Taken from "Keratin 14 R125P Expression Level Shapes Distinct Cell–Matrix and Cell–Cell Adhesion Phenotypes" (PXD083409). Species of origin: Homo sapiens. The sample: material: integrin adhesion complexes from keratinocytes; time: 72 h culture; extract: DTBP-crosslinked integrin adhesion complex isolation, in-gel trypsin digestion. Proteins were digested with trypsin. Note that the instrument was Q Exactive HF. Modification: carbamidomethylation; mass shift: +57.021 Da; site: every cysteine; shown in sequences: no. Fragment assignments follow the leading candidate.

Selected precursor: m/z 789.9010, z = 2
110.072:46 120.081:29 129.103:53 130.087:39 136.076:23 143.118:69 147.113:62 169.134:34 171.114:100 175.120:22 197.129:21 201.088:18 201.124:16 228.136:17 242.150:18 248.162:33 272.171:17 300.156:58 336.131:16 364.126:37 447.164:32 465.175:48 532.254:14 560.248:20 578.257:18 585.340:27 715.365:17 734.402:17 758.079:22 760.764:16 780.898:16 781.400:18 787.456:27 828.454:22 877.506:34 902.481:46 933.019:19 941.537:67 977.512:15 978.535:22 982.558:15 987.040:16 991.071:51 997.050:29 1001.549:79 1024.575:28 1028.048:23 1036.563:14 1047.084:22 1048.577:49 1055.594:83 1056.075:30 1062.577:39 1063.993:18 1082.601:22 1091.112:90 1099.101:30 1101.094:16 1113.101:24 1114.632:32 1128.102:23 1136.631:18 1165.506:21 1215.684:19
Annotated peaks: 175.120 y1 +R; 272.171 y2 +P; 787.456 y7; 902.481 y8 +D; 1001.549 y9 +V; 1114.632 y10 +I; 1215.684 y11 +T; 364.126 b3 +(-17.03)-QDH; 465.175 b4 +T; 578.257 b5 +I; 447.164 b4-H2O; 560.248 b5-H2O; 336.131 a3; 780.898 p-H2O++; 781.400 p-NH3++; 110.072 immonium H
Leading candidate: (-17.03)-QDHTIVDTVLMAPR
Match probability: 0.99
Other possibilities: none found
Mods: cyclisation to pyroglutamate on the N-terminus | Elemental formula: C68H111N19O22S | Theoretical neutral mass: 1577.7872 Da | Precursor mass error: +0.2 ppm | Explained intensity: 24% | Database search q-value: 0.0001 | Stretches of unproven order: Q1-H3, T8-A12